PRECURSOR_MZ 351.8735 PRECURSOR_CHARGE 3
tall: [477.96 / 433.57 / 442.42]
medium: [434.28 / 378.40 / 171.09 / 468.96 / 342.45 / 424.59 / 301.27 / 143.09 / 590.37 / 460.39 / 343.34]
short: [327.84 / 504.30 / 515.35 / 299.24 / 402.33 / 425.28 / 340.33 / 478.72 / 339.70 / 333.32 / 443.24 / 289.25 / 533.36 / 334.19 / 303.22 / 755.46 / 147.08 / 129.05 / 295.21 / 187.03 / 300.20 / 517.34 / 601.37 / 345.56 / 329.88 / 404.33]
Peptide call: VAQTGHSLLK (0.99)
PTMs: none
Molecular formula: C46H80N14O14
Theoretical neutral mass: 1052.5978 Da
Cleavages seen: 5 of 9
Neutral mass: 1052.599 Da
Stretches of unproven order: G5-H6, S7-K10
Fragment assignments: y4+ = 460.39, y6++ +GH = 327.84, y7+ +T = 755.46, y7++ = 378.40, y8++ +Q = 442.42, y9++ +A = 477.96, b2+ +VA = 171.09, y8-H2O++ = 433.57, y9-H2O++ = 468.96, a2+ = 143.09

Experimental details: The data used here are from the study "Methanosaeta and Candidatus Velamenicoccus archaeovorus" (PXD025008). Sample conditions: run type: fraction series; organism: Methanosaeta and Candidatus Velamenicoccus archaeovorus (enrichment culture); material: cells; medium: methanogenic medium with limonene as carbon source; fraction: gel slice 10. The enzyme used for digestion was trypsin. Recorded with CID fragmentation (instrument: LTQ Orbitrap Velos). Fragment m/z values are accurate only to about 0.5.